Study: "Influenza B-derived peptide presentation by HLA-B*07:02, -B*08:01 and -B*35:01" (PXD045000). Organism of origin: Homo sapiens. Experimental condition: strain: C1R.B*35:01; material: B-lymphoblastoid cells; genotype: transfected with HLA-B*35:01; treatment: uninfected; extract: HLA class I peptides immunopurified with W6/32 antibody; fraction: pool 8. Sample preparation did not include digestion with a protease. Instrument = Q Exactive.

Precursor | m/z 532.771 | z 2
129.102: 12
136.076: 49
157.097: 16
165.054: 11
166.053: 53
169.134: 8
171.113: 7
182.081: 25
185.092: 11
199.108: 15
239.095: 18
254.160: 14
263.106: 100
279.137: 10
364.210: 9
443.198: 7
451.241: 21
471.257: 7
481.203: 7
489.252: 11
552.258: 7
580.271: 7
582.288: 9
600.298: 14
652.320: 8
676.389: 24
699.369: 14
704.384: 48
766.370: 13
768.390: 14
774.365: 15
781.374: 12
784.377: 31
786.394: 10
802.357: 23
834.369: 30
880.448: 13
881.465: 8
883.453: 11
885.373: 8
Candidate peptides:
1. SPVENKEVY - 0.99
Mods: none
Share of listed intensity explained: 27%
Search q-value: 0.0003
Source protein: Zinc finger and BTB domain-containing protein 21 (ZBTB21, Q9ULJ3)
Protein positions: 714-722
Taxon: Homo sapiens
Fragment annotation:
y1: 182.08
y6: 781.37
y7: 880.45
y8 2+: 489.25
b2: 185.09
b7: 784.38
b8: 883.45
b7-H2O: 766.37
a2: 157.10
internal VENK: 471.26
imm(Y): 136.08